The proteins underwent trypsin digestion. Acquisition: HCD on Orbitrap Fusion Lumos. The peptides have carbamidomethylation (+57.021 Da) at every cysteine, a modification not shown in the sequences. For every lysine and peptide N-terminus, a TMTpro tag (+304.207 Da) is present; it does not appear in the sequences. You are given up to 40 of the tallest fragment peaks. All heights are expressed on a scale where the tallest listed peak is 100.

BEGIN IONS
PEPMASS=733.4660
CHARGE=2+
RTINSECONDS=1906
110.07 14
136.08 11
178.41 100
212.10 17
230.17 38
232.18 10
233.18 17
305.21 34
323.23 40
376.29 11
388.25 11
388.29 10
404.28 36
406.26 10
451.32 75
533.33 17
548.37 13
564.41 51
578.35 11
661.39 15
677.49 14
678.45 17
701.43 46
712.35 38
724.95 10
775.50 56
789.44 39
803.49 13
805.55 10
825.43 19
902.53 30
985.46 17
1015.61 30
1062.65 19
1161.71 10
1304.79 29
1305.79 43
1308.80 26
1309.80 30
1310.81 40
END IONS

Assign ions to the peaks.
mz,ion
451.32,y1
564.41,y2
789.44,b4
404.28,b1
305.21,cleaved tag
1015.61,b6
902.53,b5
1062.65,y6
533.33,b2
661.39,b3
677.49,y3
376.29,a1
724.95,p-NH3 2+
805.55,y4

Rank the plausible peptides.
{"VEQQILK": 0.99}

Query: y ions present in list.
y1, y2, y3, y4 and y6.

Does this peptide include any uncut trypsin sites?
It has none.